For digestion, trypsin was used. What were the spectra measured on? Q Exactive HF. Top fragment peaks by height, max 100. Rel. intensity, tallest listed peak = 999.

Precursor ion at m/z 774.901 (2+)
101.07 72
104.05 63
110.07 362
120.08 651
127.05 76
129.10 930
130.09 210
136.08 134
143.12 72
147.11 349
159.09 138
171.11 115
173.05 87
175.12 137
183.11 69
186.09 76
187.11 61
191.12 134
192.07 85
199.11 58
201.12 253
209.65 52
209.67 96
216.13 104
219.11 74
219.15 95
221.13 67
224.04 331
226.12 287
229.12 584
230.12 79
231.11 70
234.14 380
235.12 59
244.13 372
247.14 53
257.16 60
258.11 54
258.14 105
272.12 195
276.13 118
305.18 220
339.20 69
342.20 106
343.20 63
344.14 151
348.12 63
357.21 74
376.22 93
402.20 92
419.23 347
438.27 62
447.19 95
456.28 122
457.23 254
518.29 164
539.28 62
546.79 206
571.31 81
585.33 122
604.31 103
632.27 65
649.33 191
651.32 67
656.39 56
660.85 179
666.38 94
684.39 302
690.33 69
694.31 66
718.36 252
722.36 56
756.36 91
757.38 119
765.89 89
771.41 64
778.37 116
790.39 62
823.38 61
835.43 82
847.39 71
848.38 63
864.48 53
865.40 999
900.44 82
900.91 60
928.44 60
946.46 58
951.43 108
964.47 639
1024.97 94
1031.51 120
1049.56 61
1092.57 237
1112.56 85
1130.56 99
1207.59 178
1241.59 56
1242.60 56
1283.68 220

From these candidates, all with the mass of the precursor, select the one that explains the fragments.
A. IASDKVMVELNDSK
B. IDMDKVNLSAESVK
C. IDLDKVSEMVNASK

Answer C: IDLDKVSEMVNASK. Matched b and y fragment ions: 3 for A, 4 for B and 23 for C.

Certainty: 99%
Ions assigned: 104.05 is immonium M, 129.10 is y1-18, 130.09 is y1-17, 147.11 is y1, 186.09 is internal-NA, 187.11 is internal-VS, 201.12 is a2, 216.13 is y2-18, 229.12 is b2, 231.11 is internal-MV, 234.14 is y2, 244.13 is internal-DK, 305.18 is y3, 342.20 is b3, 343.20 is internal-DKV, 344.14 is internal-DLD, 348.12 is internal-SEM, 357.21 is internal-LDK, 402.20 is y4-17, 419.23 is y4, 447.19 is internal-VSEM, 456.28 is internal-LDKV, 457.23 is b4, 518.29 is y5, 546.79 is y10(2+), 585.33 is b5, 604.31 is y11(2+), 649.33 is y6, 656.39 is a6, 660.85 is y12(2+), 666.38 is b6-18, 684.39 is b6, 718.36 is y13(2+), 765.89 is prec-18(2+), 771.41 is b7, 778.37 is y7, 847.39 is y8-18, 848.38 is y8-17, 865.40 is y8, 946.46 is y9-18, 964.47 is y9, 1031.51 is b9, 1092.57 is y10, 1112.56 is b10-18, 1130.56 is b10, 1207.59 is y11
Probable second peptide in the scan: AFGAGAEADHLPHTLLAGNAFSR [z=3] - 175.12 is y1, 219.11 is b2, 276.13 is b3, 651.32 is y6, 722.36 is y7, 1283.68 is y12